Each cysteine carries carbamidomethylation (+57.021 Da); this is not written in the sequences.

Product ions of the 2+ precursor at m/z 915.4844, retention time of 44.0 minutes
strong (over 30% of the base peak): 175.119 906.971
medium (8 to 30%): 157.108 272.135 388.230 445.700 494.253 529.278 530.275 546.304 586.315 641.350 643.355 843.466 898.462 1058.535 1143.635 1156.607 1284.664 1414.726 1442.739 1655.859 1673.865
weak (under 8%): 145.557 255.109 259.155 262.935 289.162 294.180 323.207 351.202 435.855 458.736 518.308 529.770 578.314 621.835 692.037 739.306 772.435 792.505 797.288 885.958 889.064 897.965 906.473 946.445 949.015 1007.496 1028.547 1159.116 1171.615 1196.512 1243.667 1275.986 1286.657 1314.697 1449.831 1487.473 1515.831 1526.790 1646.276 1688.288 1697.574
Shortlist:
- RFLEQQNAALAAEVNR (confidence 99%)
PTMs: none | Chemical formula: C78H128N26O25 | Protein: Desmin (DES, P17661) | Taxon: Homo sapiens | Precursor neutral mass: 1828.954 Da
Ion assignments:
157.11	y1-H2O
175.12	y1
272.14	y2-NH3
289.16	y2
388.23	y3
494.25	b8(2+)
518.31	a4
529.28	b4-NH3
529.77	b9(2+)
546.30	b4
586.32	b10(2+)
621.84	b11(2+)
772.44	y7
843.47	y8
898.46	b7-H2O
906.47	precursor-H2O(2+)
906.97	precursor-NH3(2+)
1028.55	y10
1058.54	b9
1156.61	y11
1171.62	b10
1284.66	y12
1442.74	b13
1526.79	y14
1655.86	b15
1673.87	y15

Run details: The sample is from Homo sapiens. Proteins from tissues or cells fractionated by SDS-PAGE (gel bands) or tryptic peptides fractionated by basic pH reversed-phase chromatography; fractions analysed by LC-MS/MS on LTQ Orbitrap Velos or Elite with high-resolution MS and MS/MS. Sample conditions: clinical group: histologically normal; time: adult; material: heart; extract: basic reversed-phase peptide fractionation; method: basic reversed-phase fractionation, LTQ Orbitrap Elite; fraction: 06. Spectra were acquired by HCD fragmentation.